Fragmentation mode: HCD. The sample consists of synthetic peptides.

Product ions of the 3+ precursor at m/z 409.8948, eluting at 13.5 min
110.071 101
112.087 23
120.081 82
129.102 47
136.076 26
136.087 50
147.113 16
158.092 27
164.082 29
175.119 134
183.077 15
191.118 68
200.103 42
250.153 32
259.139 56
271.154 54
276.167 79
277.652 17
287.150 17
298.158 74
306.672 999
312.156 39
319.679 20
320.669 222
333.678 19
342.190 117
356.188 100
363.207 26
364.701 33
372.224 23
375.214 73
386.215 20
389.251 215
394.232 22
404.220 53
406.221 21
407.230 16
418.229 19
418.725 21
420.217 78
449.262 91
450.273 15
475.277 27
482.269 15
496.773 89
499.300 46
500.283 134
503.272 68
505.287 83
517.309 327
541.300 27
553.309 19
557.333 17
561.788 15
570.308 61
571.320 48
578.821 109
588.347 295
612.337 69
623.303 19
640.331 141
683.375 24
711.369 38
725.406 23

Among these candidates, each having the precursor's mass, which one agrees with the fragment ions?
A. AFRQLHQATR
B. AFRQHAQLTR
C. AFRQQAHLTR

B.

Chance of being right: 99%
Annotated peaks: 517.309 [y4]; 588.347 [y5]; 320.669 [b5²⁺]; 389.251 [y3]; 640.331 [b5]; 500.283 [y4-NH3]; 175.119 [y1]; 578.821 [y9²⁺]; 110.071 [Imm-H]; 356.188 [b6²⁺]; 496.773 [y8-NH3²⁺]; 505.287 [y8²⁺]; 120.081 [Imm-F]; 276.167 [y2]; 420.217 [b7²⁺]; 375.214 [b3]; 612.337 [a5]; 503.272 [b4]; 191.118 [a2]; 570.308 [y9-NH3²⁺]; 259.139 [y2-NH3]; 404.220 [precursor-NH3³⁺]; 571.320 [y5-NH3]; 499.300 [y4-H2O]; 200.103 [AQ internal]; 312.156 [b5-NH3²⁺]; 711.369 [b6]; 250.153 [y4-H2O²⁺]; 158.092 [y1-NH3]; 475.277 [a4]; 363.207 [y6²⁺]; 683.375 [a6]; 372.224 [y3-NH3]; 112.087 [Imm-R-NH3]; 725.406 [y6]; 418.725 [y7-NH3²⁺]; 386.215 [y9³⁺]; 418.229 [y7-H2O²⁺]; 623.303 [b5-NH3]